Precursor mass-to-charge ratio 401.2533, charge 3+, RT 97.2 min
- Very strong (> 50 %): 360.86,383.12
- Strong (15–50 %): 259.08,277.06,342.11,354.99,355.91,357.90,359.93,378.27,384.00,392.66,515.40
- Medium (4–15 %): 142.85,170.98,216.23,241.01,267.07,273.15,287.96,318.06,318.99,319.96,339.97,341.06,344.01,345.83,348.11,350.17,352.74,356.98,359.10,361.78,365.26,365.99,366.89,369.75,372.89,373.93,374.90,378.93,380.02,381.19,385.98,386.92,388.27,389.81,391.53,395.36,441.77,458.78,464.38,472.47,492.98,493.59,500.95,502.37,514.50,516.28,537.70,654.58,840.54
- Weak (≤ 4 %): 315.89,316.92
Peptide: IGITMKAKLAR
Posterior probability: 50%
Also possible: nothing close
What each peak is:
170.98,b2
259.08,b5++
514.50,b10++

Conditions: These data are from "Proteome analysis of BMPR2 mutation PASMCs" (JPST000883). This sample is of Mus musculus origin. The sample: material: pulmonary artery smooth muscle cells; treatment: hypoxia. Digestion of the proteins employed trypsin. The spectra were recorded on Orbitrap Fusion ETD. MS2 resolution: low (0.5 m/z tolerance).